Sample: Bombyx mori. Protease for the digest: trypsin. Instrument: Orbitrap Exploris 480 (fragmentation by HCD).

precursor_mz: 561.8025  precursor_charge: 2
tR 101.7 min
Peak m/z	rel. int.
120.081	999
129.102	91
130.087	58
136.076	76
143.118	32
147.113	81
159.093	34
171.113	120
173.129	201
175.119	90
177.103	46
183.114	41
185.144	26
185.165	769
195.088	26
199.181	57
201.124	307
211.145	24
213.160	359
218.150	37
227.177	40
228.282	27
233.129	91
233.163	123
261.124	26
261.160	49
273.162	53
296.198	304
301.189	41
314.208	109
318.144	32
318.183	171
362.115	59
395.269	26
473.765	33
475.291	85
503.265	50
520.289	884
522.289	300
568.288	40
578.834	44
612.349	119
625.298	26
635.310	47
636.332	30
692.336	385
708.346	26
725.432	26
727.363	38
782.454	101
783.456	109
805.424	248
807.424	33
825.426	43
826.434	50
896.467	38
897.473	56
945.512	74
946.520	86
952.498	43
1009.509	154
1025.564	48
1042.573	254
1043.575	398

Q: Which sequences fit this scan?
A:
#1 LGFLGDPFTR [0.99]

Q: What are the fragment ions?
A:
imm F: 120.081
a2+: 143.118
b2+: 171.113
y1+: 175.119
b3+: 318.183
y4-NH3+: 503.265
y4+: 520.289
y5+: 635.310
y6+: 692.336
y7+: 805.424
y8+: 952.498
y9+: 1009.509
Further peaks fit a co-eluting peptide: LVISLLPYGLHGTVAK (3+), giving y1+ 147.113, b2+ 213.160, y2+ 218.150, y5+ 475.291, y6+ 612.349, y7+ 725.432, y8+ 782.454, y9+ 945.512, y10+ 1042.573